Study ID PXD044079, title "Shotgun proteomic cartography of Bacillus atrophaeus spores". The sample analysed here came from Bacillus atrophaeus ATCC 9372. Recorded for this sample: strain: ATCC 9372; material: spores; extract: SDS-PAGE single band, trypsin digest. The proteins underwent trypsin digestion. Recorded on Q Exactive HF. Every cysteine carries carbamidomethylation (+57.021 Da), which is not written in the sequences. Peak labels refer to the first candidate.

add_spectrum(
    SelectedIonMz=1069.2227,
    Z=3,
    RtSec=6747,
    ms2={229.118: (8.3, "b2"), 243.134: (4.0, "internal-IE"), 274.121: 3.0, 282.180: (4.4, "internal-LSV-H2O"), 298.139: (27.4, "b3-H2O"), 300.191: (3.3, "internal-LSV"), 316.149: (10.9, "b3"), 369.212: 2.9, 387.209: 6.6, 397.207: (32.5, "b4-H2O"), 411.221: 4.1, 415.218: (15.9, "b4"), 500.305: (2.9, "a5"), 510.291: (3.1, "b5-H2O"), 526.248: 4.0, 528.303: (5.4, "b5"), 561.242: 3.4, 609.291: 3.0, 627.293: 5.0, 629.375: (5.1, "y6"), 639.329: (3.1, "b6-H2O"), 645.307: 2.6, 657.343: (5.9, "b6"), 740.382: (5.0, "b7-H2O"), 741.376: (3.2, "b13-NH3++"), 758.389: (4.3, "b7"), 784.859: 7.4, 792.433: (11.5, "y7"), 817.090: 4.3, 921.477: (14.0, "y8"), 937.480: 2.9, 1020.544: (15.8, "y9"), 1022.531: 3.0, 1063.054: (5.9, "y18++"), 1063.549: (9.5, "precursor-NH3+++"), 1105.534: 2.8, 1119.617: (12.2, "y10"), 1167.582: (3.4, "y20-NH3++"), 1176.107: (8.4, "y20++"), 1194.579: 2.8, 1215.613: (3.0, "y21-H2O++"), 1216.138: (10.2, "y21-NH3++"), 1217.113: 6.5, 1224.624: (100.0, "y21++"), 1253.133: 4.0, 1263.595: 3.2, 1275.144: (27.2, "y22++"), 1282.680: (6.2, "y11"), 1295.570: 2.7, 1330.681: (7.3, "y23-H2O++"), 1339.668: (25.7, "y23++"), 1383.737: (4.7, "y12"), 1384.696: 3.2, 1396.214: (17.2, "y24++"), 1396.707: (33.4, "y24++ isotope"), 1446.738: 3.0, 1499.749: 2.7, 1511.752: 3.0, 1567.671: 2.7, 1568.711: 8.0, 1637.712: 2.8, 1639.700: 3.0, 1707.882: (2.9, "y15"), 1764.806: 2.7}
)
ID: DLSVIETPPENRFPVQTYVVEYNGALVR (99%)
Mods: none
Monoisotopic mass: 3204.6455 Da
Precursor mass error: +0.2 ppm
Explained intensity: 81%
From protein: Transcription-repair-coupling factor (mfd, A0ABN3ZH94)
Residues: 795-822
Stretches of unproven order: D1-L2, P9-E10, N11-F13, P14-Q16, N23-R28